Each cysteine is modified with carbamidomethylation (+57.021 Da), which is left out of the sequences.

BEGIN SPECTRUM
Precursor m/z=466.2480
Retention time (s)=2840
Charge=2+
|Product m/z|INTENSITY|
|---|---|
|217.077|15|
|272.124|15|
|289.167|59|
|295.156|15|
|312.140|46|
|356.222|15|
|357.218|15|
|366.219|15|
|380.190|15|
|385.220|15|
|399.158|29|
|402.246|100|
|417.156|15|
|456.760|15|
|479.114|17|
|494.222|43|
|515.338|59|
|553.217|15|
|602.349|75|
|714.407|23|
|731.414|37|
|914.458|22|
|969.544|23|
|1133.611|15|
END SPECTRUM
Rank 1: EAESLLNR
Conf.: 98%
Modified residues: none
Calculated monoisotopic mass: 930.4771 Da
Precursor mass error: +4.7 ppm
Measured neutral mass: 930.481 Da
Ions assigned:
- y2, 289.17
- y3, 402.25
- y4, 515.34
- y6, 731.41
- b4, 417.16
- y3-NH3, 385.22
- b4-H2O, 399.16

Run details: Sample: Xenopus laevis. For digestion, trypsin was used. Measured on TripleTOF 4600.